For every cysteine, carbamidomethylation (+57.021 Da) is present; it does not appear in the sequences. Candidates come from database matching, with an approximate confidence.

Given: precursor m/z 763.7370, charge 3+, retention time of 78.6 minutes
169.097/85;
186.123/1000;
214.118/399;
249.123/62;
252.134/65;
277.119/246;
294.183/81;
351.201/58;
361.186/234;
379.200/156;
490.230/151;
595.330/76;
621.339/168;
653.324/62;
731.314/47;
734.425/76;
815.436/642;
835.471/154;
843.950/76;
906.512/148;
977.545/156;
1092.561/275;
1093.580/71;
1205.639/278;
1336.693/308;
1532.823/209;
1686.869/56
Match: NVFELGPPVMLDAATLK[+114.0429]TMK (99%)
Modified residues: a diglycine remnant of ubiquitin on K17; Intensity explained: 94%; Backbone bonds with an ion: 15 of 19; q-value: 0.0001; Source protein: Interferon-related developmental regulator 1 (Ifrd1, P19182); Protein positions: 395-414; Organism: Mus musculus; Measured neutral mass: 2288.189 Da; Residues the ladder does not order: N1-V2, P8-V9, T18-K20
Explained peaks:
169.097/85 "none";
186.123/1000 "a2";
214.118/399 "b2";
249.123/62 "int. FE-CO";
252.134/65 "int. GPP";
277.119/246 "int. FE";
294.183/81 "int. PPV";
351.201/58 "int. GPPV";
361.186/234 "b3";
379.200/156 "y3";
490.230/151 "b4";
595.330/76 "none";
621.339/168 "y4";
653.324/62 "none";
731.314/47 "none";
734.425/76 "y5";
815.436/642 "y14++";
835.471/154 "y6";
843.950/76 "y15++";
906.512/148 "y7";
977.545/156 "y8";
1092.561/275 "y9";
1093.580/71 "none";
1205.639/278 "y10";
1336.693/308 "y11";
1532.823/209 "y13";
1686.869/56 "y15"

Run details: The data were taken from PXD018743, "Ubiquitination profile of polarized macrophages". Species sampled: Mus musculus. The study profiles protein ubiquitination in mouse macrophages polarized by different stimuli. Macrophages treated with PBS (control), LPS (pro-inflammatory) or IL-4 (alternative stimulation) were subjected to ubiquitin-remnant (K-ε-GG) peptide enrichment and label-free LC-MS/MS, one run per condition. Recorded for this sample: material: macrophages; treatment: vehicle (PBS); extract: K-ε-GG ubiquitin remnant peptide enrichment. Protease used: trypsin. The fragmentation method was HCD, and the measurements were made on Q Exactive.